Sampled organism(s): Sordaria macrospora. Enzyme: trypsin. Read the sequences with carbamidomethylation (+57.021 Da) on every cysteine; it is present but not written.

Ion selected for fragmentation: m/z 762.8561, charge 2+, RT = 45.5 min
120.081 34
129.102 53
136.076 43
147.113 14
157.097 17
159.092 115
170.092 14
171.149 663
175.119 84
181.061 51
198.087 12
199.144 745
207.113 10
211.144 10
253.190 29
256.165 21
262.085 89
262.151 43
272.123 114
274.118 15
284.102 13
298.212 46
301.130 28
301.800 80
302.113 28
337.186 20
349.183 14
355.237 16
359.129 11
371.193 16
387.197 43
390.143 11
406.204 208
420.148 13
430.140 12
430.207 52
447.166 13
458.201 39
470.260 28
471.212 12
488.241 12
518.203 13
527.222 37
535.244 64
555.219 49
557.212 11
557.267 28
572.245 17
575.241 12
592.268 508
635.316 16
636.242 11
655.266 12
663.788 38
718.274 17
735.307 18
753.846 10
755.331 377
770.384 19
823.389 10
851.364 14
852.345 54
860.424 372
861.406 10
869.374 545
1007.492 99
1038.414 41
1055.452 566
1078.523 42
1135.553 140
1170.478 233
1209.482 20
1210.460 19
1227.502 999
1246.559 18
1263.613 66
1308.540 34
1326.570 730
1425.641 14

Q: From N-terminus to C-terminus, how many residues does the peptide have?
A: The peptide is 14 residues long.

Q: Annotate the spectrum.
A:
| m/z | ion |
|---|---|
| 175.119 | y1 |
| 262.151 | y2 |
| 349.183 | y3 |
| 406.204 | y4 |
| 535.244 | y5 |
| 592.268 | y6 |
| 755.331 | y7 |
| 869.374 | y8 |
| 1055.452 | y9 |
| 1170.478 | y10 |
| 1227.502 | y11 |
| 1326.570 | y12 |
| 663.788 | y12^2+ |
| 1425.641 | y13 |
| 199.144 | b2 |
| 298.212 | b3 |
| 355.237 | b4 |
| 470.260 | b5 |
| 770.384 | b7 |
| 575.241 | y6-17 |
| 851.364 | y8-18 |
| 852.345 | y8-17 |
| 1209.482 | y11-18 |
| 171.149 | a2 |
| 753.846 | prec-18^2+ |
| 129.102 | int. VG-28 |
| 157.097 | int. VG |
| 256.165 | int. VVG |
| 272.123 | int. VGD |
| 274.118 | int. DW-28 |
| 301.130 | int. WN |
| 302.113 | int. DW |
| 371.193 | int. VVGD |
| 458.201 | int. VGDW |
| 136.076 | Imm-Y |
| 159.092 | Imm-W |

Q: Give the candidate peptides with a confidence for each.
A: VVVGDWNYGEGSSR 0.99